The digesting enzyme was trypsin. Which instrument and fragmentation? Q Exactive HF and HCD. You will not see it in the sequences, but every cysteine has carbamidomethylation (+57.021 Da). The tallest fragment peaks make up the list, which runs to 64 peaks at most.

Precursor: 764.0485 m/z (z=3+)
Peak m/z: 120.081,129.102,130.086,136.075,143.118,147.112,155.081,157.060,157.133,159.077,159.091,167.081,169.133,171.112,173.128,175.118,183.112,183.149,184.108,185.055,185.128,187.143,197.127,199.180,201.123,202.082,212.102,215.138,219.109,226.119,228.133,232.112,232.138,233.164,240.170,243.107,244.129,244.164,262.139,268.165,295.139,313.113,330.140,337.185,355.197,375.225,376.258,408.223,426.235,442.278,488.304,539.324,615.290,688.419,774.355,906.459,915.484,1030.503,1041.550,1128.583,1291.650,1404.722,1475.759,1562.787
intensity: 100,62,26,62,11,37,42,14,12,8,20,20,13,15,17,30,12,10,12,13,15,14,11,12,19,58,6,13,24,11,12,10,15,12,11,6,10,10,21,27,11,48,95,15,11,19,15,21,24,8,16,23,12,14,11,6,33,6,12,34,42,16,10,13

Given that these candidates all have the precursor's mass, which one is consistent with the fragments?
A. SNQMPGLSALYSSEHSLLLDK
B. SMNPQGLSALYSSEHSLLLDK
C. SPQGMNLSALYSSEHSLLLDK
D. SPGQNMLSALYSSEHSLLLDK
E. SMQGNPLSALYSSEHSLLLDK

Option A: SNQMPGLSALYSSEHSLLLDK. Matches (b and y ions) = 14 for A, 11 for B, 11 for C, 11 for D and 11 for E.

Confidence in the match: 0.99
Peak annotations:
147.112 → y1
262.139 → y2
375.225 → y3
488.304 → y4
688.419 → y6
1041.550 → y9
1128.583 → y10
1291.650 → y11
1404.722 → y12
1475.759 → y13
1562.787 → y14
915.484 → y17^2+
202.082 → b2
330.140 → b3
129.102 → y1-18
130.086 → y1-17
244.129 → y2-18
185.055 → b2-17
313.113 → b3-17
143.118 → int. GL-28
155.081 → int. PG
157.133 → int. AL-28
159.077 → int. SA
171.112 → int. GL
173.128 → int. LS-28
183.112 → int. LS-18
185.128 → int. AL
201.123 → int. LS
243.107 → int. NQ
268.165 → int. PGL
355.197 → int. PGLS
426.235 → int. PGLSA
136.075 → imm Y